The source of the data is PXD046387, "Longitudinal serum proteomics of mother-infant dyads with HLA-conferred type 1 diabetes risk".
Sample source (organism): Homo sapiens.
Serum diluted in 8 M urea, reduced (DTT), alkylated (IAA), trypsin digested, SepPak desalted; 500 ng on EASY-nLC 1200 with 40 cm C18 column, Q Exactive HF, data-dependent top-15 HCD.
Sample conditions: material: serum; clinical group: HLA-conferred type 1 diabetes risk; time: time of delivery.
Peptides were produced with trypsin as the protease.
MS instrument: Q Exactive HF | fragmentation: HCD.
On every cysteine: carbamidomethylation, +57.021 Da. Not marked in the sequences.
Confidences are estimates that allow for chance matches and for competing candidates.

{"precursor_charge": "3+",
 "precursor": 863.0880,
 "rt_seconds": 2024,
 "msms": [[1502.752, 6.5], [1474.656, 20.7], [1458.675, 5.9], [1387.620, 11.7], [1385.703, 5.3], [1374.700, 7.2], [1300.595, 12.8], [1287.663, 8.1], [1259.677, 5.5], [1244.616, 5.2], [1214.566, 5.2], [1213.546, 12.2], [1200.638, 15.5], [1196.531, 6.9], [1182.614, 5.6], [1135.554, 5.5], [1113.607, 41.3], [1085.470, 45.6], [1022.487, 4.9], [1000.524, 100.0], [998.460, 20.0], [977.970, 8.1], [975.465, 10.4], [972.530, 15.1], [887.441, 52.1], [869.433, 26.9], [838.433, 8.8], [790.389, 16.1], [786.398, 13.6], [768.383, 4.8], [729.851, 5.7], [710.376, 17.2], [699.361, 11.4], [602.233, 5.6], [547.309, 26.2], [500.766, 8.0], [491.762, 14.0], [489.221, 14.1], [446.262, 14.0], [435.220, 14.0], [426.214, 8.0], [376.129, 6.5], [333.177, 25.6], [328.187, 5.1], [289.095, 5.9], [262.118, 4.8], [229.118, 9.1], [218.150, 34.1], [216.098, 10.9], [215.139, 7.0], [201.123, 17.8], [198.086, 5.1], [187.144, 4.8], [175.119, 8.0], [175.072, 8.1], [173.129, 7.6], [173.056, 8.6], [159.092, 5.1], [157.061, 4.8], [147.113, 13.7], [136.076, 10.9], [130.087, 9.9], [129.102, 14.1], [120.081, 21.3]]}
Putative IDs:
  [Carbamyl]-GMTRPLSTLISSSQSCQYTLDAK | high
PTMs: carbamylation on the N-terminus | Monoisotopic mass: 2586.2418 Da | Matched intensity: 79% | Cleavages seen: 18 of 22 | From protein: Apolipoprotein B-100 (APOB, P04114) | Taxon: Homo sapiens | Precursor neutral mass: 2586.242 Da | Order taken from the database: G1-R4, P5-L6
Peaks accounted for:
b_9	1000.52
b_8	887.44
b_10	1113.61
y_2	218.15
b_8-H2O	869.43
y_5	547.31
y_3	333.18
y_13	1474.66
y_8	998.46
y_2-NH3	201.12
y_6	710.38
b_11	1200.64
a_9	972.53
y_1-H2O	129.10
b_4	489.22
b_8-H2O^2	435.22
y_4	446.26
b_9-H2O^2	491.76
y_1	147.11
b_7	786.40
y_11	1300.60
y_10	1213.55
y_12	1387.62
b_6	699.36
imm. Y	136.08
int(SQ)	216.10
y_1-NH3	130.09
int(LD)	229.12
y_7	838.43
int(SS)	175.07
b_12	1287.66
b_9^2	500.77
b_13	1374.70
int(TL)	215.14
y_10-NH3	1196.53
int(QSC)	376.13
b_14	1502.75
int(CQ)	289.10
b_11-H2O	1182.61
a_12	1259.68
int(SQ-H2O)	198.09
int(SS-H2O)	157.06
int(TL-CO)	187.14
b_7-H2O	768.38